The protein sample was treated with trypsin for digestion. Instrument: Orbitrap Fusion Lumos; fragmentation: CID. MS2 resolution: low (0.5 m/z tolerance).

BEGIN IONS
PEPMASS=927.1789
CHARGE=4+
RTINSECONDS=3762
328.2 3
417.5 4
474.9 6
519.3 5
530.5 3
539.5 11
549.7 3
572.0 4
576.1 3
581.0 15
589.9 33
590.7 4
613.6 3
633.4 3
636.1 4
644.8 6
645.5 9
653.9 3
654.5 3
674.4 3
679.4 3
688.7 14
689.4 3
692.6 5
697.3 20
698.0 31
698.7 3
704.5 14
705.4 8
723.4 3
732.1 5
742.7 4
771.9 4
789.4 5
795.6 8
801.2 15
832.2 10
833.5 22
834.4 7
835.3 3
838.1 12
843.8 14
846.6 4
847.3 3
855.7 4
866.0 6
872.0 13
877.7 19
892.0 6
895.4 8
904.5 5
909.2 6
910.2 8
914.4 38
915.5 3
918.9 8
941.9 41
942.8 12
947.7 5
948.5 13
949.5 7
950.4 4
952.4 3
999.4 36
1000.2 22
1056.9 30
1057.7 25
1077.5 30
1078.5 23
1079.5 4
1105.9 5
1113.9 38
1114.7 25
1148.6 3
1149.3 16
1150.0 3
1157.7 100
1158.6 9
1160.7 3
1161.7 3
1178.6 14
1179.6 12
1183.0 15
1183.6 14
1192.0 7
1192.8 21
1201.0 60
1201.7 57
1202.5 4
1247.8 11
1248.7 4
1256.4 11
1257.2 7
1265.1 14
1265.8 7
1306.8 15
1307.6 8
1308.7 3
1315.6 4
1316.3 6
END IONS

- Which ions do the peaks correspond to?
  y5 (654.5); y17 2+ (941.9); y18 2+ +D (999.4); y19 2+ +D (1056.9); y20 2+ +N (1113.9); y22 2+ +SS (1201.0); y23 3+ +Q (843.8); b3 +[TMT6plex]-DSS (519.3); b5 +GQ (704.5); b6 +E (833.5); b7 +D (948.5); b8 +E (1077.5); b9 +T (1178.6); b9 2+ or y16-H2O 3+ (589.9); b5 13C (705.4); b6 13C (834.4); b7 13C (949.5); b8 13C (1078.5); b9 13C (1179.6)

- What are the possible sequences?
  [TMT6plex]-DSSGQEDETQSSNDDPSQSVASQDAQEIIRPR
Match confidence: secure

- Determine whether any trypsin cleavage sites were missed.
  There are none.

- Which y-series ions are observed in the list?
  y5, y17, y18, y19, y20, y22 and y23.

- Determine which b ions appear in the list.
  b3, b5, b6, b7, b8 and b9.